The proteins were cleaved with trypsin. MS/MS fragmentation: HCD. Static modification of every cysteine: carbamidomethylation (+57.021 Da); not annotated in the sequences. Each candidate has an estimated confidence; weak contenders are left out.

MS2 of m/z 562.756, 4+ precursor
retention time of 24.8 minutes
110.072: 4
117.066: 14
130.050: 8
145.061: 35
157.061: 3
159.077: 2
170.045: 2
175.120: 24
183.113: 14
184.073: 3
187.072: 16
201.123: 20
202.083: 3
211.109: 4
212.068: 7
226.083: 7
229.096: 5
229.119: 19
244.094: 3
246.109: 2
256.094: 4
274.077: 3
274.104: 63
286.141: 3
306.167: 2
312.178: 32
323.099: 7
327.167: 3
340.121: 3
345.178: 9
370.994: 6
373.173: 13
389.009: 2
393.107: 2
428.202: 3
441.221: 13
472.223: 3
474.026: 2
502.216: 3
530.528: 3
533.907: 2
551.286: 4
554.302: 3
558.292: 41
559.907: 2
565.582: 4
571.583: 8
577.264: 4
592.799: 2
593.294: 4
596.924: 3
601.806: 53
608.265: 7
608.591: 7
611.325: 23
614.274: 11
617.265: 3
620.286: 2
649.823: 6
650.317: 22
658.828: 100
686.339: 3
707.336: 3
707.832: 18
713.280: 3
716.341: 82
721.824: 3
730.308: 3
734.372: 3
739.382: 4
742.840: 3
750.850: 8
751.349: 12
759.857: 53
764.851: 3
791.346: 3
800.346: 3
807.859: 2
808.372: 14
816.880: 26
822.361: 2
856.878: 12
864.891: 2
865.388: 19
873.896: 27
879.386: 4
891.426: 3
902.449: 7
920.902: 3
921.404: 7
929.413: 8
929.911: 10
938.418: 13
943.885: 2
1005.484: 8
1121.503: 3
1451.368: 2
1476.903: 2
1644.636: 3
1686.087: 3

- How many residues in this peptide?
  20 residues in total.

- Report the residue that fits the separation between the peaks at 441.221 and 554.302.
  The spacing of 113.081 matches leucine or isoleucine (L/I), whose residue mass is 113.084.

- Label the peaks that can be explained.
  y11 2+	658.828
y12 2+	716.341
b3	274.104
y13 2+	759.857
y10 2+	601.806
y9 2+	558.292
b2	145.061
y2	312.178
y15 2+	873.896
y14 2+	816.880
y1	175.120
y5	611.325
y11-NH3 2+	650.317
internal EV-CO	201.123
y15-NH3 2+	865.388
internal EV	229.119
y12-NH3 2+	707.832
internal GE	187.072
a2	117.066
y14-NH3 2+	808.372
y16 2+	938.418
y3	441.221
b4	373.173
y13-NH3 2+	751.349
y16-NH3 2+	929.911
a4	345.178
y13-H2O 2+	750.850
y16-H2O 2+	929.413
internal EN-H2O	226.083
y7	902.449
y11-H2O 2+	649.823
internal NN	229.096
b3-H2O	256.094
y6	739.382
y10-NH3 2+	593.294
Imm-H	110.072
internal EV-H2O	211.109
internal EN	244.094
y4	554.302
b7	730.308
internal GEV	286.141
b5	502.216
internal NS-H2O	184.073
y12-H2O 2+	707.336
internal NS	202.083
b7-NH3	713.280
y5 2+	306.167
a3	246.109
y15-H2O 2+	864.891
internal GE-CO	159.077
y10-H2O 2+	592.799

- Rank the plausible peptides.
  SGEVENNSDNSGRYQGLEHR
Assignment confidence: 99%

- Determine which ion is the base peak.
  Peak at m/z 658.828, assigned y11 2+: the last 11 residues (NSGRYQGLEHR), charge 2+.

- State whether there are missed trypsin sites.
  1 left uncut: after R13.